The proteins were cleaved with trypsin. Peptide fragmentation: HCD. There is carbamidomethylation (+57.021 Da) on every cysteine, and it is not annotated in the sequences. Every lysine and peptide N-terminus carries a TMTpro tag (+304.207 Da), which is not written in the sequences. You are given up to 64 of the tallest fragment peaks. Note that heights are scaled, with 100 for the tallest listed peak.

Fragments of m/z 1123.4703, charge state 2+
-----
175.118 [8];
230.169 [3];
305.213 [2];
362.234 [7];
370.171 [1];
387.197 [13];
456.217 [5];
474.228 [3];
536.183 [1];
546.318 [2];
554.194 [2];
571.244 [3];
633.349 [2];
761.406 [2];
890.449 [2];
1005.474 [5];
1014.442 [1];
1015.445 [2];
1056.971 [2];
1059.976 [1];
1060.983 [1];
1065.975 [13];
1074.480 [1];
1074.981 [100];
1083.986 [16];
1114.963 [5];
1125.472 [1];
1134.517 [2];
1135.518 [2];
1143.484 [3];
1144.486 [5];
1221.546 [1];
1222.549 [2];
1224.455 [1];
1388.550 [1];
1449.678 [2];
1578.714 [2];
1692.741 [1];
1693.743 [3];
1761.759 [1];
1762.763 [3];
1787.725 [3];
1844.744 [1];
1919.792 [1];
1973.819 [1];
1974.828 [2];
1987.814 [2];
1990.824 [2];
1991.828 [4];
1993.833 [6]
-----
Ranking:
1. GPSSQEDESGGLEDS(+79.97)PDR: high, 99%
Calculated mass: 2244.9344 Da; Mass error: -3.7 ppm; Share of listed intensity explained: 29%; Bond coverage: 11 of 17; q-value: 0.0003
Fragment annotation: 387.20 y3, 175.12 y1, 362.23 b1, 456.22 y4-H3PO4, 1114.96 parent-NH3++, 1005.47 b7, 1143.48 y11-H3PO4, 571.24 y5-H3PO4, 554.19 y4, 1135.52 b8 M+1, 305.21 intact tag, 546.32 b3, 633.35 b4, 1134.52 b8, 1222.55 b9 M+1, 761.41 b5, 890.45 b6, 1014.44 y10-H3PO4, 536.18 y4-H2O, 1692.74 b14, 1221.55 b9, 370.17 y3-NH3, 1074.48 parent-H3PO4++, 1761.76 b15-H3PO4